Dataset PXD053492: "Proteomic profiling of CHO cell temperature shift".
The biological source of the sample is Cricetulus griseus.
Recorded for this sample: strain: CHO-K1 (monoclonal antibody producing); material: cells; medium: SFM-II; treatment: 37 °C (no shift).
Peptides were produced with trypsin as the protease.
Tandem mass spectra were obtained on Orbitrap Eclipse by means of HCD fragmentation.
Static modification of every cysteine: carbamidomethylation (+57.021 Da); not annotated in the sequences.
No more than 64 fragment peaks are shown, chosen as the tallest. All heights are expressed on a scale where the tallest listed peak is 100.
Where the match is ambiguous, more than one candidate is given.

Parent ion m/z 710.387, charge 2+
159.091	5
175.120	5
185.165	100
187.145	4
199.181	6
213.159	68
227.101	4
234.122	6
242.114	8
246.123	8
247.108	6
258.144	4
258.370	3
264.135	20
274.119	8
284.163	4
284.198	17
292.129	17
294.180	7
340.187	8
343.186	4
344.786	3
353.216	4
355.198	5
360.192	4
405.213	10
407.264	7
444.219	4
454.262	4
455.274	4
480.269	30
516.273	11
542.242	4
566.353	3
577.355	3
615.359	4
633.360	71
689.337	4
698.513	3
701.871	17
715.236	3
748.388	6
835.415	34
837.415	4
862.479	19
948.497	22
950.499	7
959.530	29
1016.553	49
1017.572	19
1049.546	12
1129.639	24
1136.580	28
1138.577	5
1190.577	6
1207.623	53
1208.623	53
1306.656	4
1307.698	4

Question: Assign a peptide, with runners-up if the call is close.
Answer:
1) IVASTLSDPELFK | 99%

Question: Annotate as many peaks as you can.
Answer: 185.17 is a2 | 213.16 is b2 | 227.10 is internal-PE | 258.14 is internal-VAS | 284.20 is b3 | 294.18 is y2 | 340.19 is internal-PEL | 353.22 is b4-H2O | 407.26 is y3 | 454.26 is b5-H2O | 516.27 is y9-H2O++ | 633.36 is y5 | 701.87 is precursor-NH3++ | 748.39 is y6 | 835.42 is y7 | 948.50 is y8 | 1049.55 is y9 | 1136.58 is y10 | 1190.58 is y11-NH3 | 1207.62 is y11 | 1208.62 is y11 M+1
Likely co-fragmented peptide: QYIGPPSTAAIFR [z=2] - 175.12 is y1 | 292.13 is b2 | 405.21 is b3 | 862.48 is y8 | 959.53 is y9 | 1016.55 is y10 | 1129.64 is y11